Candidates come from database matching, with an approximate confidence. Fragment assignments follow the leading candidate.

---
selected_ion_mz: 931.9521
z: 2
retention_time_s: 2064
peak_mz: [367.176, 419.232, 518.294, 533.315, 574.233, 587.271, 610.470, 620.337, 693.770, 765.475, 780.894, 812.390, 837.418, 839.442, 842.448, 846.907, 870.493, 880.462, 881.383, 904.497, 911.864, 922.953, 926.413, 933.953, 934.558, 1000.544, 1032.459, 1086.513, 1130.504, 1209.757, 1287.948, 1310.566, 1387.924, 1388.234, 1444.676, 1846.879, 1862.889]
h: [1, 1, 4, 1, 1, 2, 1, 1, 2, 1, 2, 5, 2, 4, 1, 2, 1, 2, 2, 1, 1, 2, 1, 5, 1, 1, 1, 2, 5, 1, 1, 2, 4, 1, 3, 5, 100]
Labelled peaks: 533.32 -> y4 | 1130.50 -> y9 | 1444.68 -> y12 +VTN | 846.91 -> y14(2+) +TF | 419.23 -> b4 | 518.29 -> b5 +V | 1086.51 -> b10 | 922.95 -> p-18(2+) | 1862.89 -> p
Suggested sequence: AVTFVTNHDTDEIWSK
Assignment confidence: 0.90
Measured neutral mass: 1861.890 Da

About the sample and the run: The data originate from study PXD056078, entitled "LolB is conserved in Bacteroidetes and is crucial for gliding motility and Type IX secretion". The sample derives from Flavobacterium johnsoniae. The protease here was trypsin. Instrument of acquisition: timsTOF Pro.